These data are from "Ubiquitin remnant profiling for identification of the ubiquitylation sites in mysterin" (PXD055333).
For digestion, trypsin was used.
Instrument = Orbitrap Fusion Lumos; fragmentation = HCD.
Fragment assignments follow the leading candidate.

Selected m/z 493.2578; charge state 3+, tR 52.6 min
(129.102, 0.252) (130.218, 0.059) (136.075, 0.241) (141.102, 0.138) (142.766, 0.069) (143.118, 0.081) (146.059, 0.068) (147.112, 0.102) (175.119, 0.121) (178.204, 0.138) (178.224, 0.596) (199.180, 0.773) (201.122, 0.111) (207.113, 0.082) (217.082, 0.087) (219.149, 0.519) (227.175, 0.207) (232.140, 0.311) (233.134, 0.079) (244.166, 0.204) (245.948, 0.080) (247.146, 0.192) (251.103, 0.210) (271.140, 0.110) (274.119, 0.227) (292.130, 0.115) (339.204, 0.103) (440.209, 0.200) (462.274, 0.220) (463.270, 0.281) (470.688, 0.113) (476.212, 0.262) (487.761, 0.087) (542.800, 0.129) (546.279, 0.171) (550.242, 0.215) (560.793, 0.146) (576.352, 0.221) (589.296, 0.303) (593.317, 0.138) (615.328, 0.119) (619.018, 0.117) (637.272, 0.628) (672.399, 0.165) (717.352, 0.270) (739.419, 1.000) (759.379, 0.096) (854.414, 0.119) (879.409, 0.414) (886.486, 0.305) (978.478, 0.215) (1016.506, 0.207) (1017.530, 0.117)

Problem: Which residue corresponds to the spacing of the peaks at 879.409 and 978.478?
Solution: Peak-to-peak difference 99.069; matches valine (V), residue mass 99.068.

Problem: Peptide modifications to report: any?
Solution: Yes, specifically a diglycine remnant of ubiquitin on K6 and carbamidomethylation on C10.

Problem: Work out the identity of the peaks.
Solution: 175.12 -> y1 | 550.24 -> y5 | 637.27 -> y6 | 879.41 -> y7 | 440.21 -> y7^2 | 978.48 -> y8 | 227.18 -> b2 | 199.18 -> a2 | 615.33 -> SWVK(+114.04) internal

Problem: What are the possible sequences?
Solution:
1. LLSWVK(+114.04)SSGC(+57.02)AR	secure

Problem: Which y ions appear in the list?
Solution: y1, y5, y6, y7 and y8.

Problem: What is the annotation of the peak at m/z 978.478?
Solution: You are looking at y8 at m/z 978.478, which corresponds to the last 8 residues (VKSSGCAR), charge 1+.